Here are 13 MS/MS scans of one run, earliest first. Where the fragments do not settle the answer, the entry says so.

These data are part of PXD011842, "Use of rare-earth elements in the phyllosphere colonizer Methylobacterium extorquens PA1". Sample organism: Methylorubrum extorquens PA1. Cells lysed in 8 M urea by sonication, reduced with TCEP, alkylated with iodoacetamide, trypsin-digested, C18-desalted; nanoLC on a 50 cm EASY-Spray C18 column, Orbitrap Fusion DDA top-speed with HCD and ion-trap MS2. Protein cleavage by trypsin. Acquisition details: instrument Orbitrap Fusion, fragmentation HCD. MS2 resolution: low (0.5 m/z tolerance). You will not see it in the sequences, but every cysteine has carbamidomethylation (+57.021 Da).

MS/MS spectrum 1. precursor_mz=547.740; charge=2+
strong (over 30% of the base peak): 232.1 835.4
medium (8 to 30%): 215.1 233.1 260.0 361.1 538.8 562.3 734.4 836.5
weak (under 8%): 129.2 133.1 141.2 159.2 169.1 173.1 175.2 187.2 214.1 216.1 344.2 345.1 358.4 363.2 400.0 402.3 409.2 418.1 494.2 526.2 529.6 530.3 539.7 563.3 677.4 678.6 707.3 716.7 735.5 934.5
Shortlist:
1. MQATMGGGREG (0.90)
Peak labels:
361.1,y3
418.1,y4
835.4,y9
260.0,b2
677.4,b7
734.4,b8
187.2,y2-H2O
344.2,y3-NH3
232.1,a2
538.8,p-H2O²⁺
735.5,b8 M+1
836.5,y9 M+1

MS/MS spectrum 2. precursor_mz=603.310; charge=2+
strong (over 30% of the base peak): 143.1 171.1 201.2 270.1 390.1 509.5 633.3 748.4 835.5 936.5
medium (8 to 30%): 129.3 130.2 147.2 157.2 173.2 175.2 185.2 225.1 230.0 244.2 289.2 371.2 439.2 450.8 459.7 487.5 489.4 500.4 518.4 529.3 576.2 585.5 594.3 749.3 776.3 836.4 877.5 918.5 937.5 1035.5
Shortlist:
1. GIVTSDGSVTGGR (0.99)
Peak labels:
175.2,y1
289.2,y3
390.1,y4
489.4,y5
576.2,y6
633.3,y7
748.4,y8
835.5,y9
936.5,y10
1035.5,y11
518.4,y11²⁺
171.1,b2
270.1,b3
371.2,b4
157.2,y1-H2O
918.5,y10-H2O
143.1,a2
594.3,p-H2O²⁺
749.3,y8 M+1
836.4,y9 M+1
937.5,y10 M+1

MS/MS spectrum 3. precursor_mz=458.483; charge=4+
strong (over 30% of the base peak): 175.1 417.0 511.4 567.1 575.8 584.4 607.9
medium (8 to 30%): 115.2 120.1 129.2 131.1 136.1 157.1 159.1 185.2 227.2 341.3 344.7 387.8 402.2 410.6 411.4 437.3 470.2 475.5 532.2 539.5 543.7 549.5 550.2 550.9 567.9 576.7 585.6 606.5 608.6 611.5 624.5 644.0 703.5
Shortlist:
1. AIRENPEAFDRDLER (0.99)
Peak labels:
175.1,y1
417.0,y3
532.2,y4
344.7,y5²⁺
402.2,y6²⁺
511.4,y8²⁺
575.8,y9²⁺
624.5,y10²⁺
185.2,b2
470.2,b4
584.4,b5
157.1,a2 or y1-H2O
120.1,imm. F

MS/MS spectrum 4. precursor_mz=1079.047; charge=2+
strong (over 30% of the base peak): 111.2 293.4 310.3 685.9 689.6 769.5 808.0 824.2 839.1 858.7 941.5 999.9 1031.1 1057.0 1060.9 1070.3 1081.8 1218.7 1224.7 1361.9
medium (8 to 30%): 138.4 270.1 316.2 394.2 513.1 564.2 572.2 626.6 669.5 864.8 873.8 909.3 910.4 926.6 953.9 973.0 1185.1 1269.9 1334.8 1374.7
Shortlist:
1. PDQTPASVHAETLALHAGWR (0.90)
Peak labels:
626.6,y5
1224.7,y11
1361.9,y12
858.7,y16²⁺
909.3,y17²⁺
973.0,y18²⁺
669.5,a7
1070.3,p-H2O²⁺

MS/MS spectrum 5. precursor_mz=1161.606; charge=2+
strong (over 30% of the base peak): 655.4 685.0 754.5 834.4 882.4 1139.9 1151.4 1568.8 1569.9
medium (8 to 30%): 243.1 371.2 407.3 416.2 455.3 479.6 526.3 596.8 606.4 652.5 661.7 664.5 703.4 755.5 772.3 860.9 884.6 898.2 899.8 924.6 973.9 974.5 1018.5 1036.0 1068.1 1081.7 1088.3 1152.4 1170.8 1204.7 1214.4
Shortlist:
1. NKVLAEVPVGVEPEGMGLSPDGK (0.90)
Peak labels:
416.2,y4
1568.8,y16
243.1,b2
455.3,b4
526.3,b5
655.4,b6
754.5,b7
834.4,y17²⁺ or b8-NH3
1569.9,y16 M+1

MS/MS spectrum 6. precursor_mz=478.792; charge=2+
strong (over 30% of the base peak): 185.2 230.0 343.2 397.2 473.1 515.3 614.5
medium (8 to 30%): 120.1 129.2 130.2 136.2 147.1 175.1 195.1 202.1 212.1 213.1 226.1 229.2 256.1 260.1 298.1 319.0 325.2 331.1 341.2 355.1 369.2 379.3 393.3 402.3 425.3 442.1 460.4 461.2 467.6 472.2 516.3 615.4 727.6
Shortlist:
1. DNLVLAALK (0.99)
Peak labels:
147.1,y1
260.1,y2
331.1,y3
402.3,y4
515.3,y5
614.5,y6
727.6,y7
230.0,b2
343.2,b3
442.1,b4
129.2,y1-H2O
212.1,b2-H2O
213.1,b2-NH3
325.2,b3-H2O
425.3,b4-NH3
202.1,a2
516.3,y5 M+1
615.4,y6 M+1

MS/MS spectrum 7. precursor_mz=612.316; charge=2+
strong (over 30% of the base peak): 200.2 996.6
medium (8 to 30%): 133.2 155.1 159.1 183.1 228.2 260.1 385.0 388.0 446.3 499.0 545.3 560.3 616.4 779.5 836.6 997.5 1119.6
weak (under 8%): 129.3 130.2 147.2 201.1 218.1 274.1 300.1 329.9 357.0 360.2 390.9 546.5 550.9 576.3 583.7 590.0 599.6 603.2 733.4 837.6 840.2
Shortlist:
1. NLCGYAVWLK (0.99)
Peak labels:
147.2,y1
260.1,y2
446.3,y3
545.3,y4
616.4,y5
779.5,y6
836.6,y7
996.6,y8
499.0,y8²⁺
228.2,b2
388.0,b3
129.3,y1-H2O
200.2,a2
360.2,a3
159.1,imm. W
837.6,y7 M+1
997.5,y8 M+1

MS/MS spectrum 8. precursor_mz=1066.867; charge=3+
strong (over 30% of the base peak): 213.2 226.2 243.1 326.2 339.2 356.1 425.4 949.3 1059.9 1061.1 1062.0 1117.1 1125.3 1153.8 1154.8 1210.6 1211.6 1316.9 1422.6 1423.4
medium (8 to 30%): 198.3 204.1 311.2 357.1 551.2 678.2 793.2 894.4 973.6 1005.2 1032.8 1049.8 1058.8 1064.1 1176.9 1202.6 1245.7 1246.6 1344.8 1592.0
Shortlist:
1. QNLPDLVLGNEEGNDFVVENKDIELEAGK (0.90)
Peak labels:
204.1,y2
1245.7,y11
1344.8,y12
1125.3,y20²⁺
1153.8,y21²⁺
1422.6,y26²⁺
243.1,b2
356.1,b3
226.2,b2-NH3
339.2,b3-NH3
551.2,b5-NH3
357.1,b3 M+1

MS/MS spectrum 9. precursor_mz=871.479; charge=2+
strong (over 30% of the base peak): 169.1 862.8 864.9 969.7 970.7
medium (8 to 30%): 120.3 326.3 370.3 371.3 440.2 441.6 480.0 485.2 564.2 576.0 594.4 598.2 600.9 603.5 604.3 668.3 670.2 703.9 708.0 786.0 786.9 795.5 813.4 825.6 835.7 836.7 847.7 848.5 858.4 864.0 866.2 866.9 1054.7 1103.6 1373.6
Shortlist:
1. VAPVENYPDALLATLR (0.60)
Peak labels:
969.7,y9
485.2,y9²⁺
786.9,y14²⁺
371.3,y3-H2O
862.8,p-H2O²⁺
970.7,y9 M+1

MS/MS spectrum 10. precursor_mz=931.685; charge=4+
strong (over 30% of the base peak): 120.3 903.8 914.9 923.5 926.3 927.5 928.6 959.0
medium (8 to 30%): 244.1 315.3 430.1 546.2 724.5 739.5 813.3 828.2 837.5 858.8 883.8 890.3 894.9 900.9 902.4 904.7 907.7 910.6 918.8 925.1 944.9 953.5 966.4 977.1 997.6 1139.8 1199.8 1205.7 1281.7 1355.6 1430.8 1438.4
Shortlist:
1. QFAESVGENTVHGSDSADNARLEIAQFFNEADIAA (0.60)
Peak labels:
997.6,y9
890.3,y16²⁺
1281.7,y24²⁺
858.8,b17²⁺
959.0,b27³⁺
546.2,b5-NH3
927.5,p-H2O⁴⁺
120.3,imm. F

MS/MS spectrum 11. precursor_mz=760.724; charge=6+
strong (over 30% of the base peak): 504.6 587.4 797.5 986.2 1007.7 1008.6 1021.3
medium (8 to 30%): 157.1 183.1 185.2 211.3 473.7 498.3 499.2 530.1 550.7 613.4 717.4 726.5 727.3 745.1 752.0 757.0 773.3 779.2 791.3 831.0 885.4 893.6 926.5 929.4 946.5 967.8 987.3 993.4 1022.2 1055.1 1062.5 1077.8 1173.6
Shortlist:
1. IADRMEDNLDLIALAETWDNGKPIRETTAADIPLAIDHWR (0.90)
Peak labels:
498.3,y3
613.4,y4
726.5,y5
797.5,y6
1007.7,y8
504.6,y8²⁺
926.5,y24³⁺
185.2,b2
587.4,b5
530.1,b9²⁺
1173.6,b10
157.1,a2 or y1-H2O

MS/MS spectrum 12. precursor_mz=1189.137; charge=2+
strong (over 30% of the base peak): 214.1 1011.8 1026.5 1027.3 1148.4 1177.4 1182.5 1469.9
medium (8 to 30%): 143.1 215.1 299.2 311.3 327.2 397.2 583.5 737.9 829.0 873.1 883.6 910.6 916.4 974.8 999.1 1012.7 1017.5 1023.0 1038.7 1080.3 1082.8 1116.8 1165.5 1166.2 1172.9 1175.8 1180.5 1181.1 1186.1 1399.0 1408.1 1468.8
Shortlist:
1. AAAIPGSNNLAGITDPVIDALLDR (0.60)
Peak labels:
1011.8,y9
1468.8,y14
1026.5,y20²⁺
1082.8,y21²⁺
143.1,b2
214.1,b3
327.2,b4
299.2,a4
1180.5,p-H2O²⁺

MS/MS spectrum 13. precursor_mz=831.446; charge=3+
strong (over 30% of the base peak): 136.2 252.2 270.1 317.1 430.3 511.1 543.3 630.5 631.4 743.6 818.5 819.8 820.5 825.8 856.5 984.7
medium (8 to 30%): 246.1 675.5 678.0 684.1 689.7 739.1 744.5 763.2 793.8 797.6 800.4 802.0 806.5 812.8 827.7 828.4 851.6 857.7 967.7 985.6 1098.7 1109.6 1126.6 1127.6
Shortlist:
1. TVQDNQNYYPATLQLLSLIAAR (0.99)
Peak labels:
246.1,y2
317.1,y3
430.3,y4
543.3,y5
630.5,y6
743.6,y7
856.5,y8
984.7,y9
684.1,y13²⁺
800.4,b7
1126.6,b9
967.7,y9-NH3
1109.6,b9-NH3
825.8,p-H2O³⁺
136.2,imm. Y
631.4,y6 M+1
744.5,y7 M+1
985.6,y9 M+1